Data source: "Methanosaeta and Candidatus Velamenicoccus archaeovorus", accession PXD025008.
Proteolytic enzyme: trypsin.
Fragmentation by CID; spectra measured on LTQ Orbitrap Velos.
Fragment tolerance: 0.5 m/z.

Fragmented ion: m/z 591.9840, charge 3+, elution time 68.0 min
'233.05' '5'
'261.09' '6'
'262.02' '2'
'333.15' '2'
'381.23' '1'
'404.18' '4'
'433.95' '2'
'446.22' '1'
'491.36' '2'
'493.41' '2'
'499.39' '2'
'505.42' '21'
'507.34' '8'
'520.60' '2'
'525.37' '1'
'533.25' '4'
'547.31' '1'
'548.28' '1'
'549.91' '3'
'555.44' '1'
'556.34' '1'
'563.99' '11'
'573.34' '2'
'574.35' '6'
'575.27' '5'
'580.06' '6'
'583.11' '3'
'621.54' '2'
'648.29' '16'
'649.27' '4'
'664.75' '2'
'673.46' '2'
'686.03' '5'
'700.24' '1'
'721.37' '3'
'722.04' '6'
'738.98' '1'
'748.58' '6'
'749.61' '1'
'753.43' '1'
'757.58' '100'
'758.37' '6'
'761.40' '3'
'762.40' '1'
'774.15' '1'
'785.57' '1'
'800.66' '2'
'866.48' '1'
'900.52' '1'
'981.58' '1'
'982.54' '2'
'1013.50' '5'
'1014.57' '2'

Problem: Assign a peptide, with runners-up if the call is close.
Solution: {"FLPDKAIDLIDEAASR": "high"}

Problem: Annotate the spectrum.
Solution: {"233.05": "a2", "261.09": "b2", "333.15": "y3", "404.18": "y4", "505.42": "y14+++", "507.34": "b9++", "533.25": "y5", "563.99": "b10++", "573.34": "a5", "648.29": "y6", "649.27": "y6 13C", "686.03": "b12++", "721.37": "b13++", "757.58": "y14++", "761.40": "y7", "762.40": "y7 13C", "800.66": "b15++", "1013.50": "b9", "1014.57": "b9 13C"}

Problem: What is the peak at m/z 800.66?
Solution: The signal at m/z 800.66 is annotated b15++: the first 15 residues (FLPDKAIDLIDEAAS), charge 2+.